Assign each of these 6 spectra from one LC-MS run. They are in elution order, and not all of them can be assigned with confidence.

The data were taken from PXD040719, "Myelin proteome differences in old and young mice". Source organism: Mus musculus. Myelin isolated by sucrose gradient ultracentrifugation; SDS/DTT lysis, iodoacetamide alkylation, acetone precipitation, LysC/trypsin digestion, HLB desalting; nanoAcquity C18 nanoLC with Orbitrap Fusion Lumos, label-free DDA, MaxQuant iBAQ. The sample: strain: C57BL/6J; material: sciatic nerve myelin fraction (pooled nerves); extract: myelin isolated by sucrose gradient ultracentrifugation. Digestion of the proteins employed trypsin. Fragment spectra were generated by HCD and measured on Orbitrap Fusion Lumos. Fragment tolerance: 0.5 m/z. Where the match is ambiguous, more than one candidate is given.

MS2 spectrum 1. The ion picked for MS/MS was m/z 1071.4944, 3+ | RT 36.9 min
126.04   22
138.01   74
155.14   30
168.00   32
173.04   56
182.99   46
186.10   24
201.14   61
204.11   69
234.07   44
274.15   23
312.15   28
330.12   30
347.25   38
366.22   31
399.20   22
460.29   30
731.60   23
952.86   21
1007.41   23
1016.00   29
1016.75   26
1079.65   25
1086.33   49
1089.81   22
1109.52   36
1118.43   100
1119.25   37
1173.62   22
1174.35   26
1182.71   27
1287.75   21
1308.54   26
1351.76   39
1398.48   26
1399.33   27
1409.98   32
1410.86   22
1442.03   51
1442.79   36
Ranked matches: unknown
Neutral mass: 3211.461 Da

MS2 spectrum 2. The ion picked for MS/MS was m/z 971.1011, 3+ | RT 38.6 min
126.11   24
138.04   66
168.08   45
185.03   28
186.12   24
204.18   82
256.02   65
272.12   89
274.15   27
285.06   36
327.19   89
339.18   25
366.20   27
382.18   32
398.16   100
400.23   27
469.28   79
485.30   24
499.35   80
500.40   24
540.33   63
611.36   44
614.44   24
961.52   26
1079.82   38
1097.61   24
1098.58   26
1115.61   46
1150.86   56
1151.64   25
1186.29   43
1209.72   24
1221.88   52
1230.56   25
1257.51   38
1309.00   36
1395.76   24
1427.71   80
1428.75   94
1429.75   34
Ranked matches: unassigned
Neutral mass: 2910.281 Da

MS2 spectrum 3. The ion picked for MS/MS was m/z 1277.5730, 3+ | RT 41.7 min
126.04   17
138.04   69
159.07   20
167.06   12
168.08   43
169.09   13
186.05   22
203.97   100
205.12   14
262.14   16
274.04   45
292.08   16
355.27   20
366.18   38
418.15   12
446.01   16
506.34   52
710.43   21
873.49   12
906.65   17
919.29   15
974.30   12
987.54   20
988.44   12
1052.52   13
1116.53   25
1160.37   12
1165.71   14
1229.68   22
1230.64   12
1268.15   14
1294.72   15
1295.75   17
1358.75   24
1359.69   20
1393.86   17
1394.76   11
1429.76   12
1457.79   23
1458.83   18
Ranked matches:
1) GSDWLGDQDAIHYMTEQAPASVVELENYGM[Oxidation]PFSR picked at isotope +1, 75%
2) GSDWLGDQDAIHYMTEQ[Deamidated]APASVVELENYGM[Oxidation]PFSR, 10%
3) other, 15%
Neutral mass: 3829.697 Da (M+1 peak)
Fragment ions (top candidate): 506.34 y4, 366.18 b7++, 1116.53 y9, 1358.75 y11, 1457.79 y12, 1229.68 y10, 710.43 y6, 1359.69 y11 13C, 987.54 y8, 159.07 immonium W, 1458.83 y12 13C, 906.65 y16++, 1295.75 b12, 262.14 y2, 1268.15 y22++, 873.49 y7, 988.44 y8 13C, 1230.64 y10 13C

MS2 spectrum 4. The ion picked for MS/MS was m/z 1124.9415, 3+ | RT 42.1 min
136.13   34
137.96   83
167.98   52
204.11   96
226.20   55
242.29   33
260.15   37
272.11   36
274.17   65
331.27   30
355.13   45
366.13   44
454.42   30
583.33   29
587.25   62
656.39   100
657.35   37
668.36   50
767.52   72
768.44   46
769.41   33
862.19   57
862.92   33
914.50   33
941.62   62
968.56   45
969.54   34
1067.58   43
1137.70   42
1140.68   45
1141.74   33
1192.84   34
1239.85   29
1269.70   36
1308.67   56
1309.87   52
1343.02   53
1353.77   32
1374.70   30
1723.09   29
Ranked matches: unidentified
Neutral mass: 3371.803 Da

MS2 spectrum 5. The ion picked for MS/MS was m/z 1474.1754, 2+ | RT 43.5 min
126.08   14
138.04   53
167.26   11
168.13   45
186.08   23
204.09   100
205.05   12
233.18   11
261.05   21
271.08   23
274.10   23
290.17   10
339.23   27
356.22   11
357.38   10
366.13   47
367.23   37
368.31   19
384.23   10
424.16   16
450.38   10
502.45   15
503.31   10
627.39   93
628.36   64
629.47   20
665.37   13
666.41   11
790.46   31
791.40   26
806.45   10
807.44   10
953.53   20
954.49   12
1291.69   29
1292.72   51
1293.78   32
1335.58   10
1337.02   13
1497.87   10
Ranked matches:
1) VGNIEYFGMGGYYGFPLQYYPYYGK picked at isotope +1, 75%
2) VGNIEYFGMGGYYGFPLQ[Deamidated]YYPYYGK, 10%
3) other, 15%
The 1 Da shift has two readings: isotope or deamidation.
Neutral mass: 2946.336 Da (M+1 peak)
Fragment ions (top candidate): 204.09 y2, 627.39 y5, 366.13 b4-H2O, 790.46 y6, 1291.69 y10, 271.08 b3, 186.08 y2-H2O, 953.53 y7, 954.49 y7 13C, 356.22 a4, 384.23 b4, 806.45 b7-NH3

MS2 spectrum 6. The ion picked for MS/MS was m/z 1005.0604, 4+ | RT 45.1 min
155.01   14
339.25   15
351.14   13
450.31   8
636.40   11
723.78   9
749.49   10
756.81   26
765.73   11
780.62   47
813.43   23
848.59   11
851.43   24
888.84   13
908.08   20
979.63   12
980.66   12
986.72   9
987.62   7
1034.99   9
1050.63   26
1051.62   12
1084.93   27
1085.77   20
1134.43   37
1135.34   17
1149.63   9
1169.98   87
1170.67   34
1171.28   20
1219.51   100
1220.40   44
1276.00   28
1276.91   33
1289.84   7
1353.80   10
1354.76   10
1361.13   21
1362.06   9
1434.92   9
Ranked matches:
1) LYDSLLALDGHIQSARALMVVAVLLGFVAMVLSVVGM[Oxidation]K picked at isotope +1, 90%
Matched intensity: 63%
Neutral mass: 4016.212 Da (M+1 peak)
Order taken from the database: L1-M19, S33-V34, G36-K38
Fragment ions: 1219.51 b23++, 1169.98 b22++, 1134.43 b21++, 1170.67 a11, 1276.00 b24++, 1084.93 b20++, 1050.63 y10, 756.81 b21+++, 813.43 b23+++, 1361.13 b26++, 351.14 y3, 888.84 b25+++, 979.63 y9, 1051.62 y10 13C, 848.59 y8, 636.40 y6, 1353.80 y13, 749.49 y7, 1354.76 y13 13C, 723.78 b20+++, 1149.63 y11, 1034.99 b19++, 450.31 y4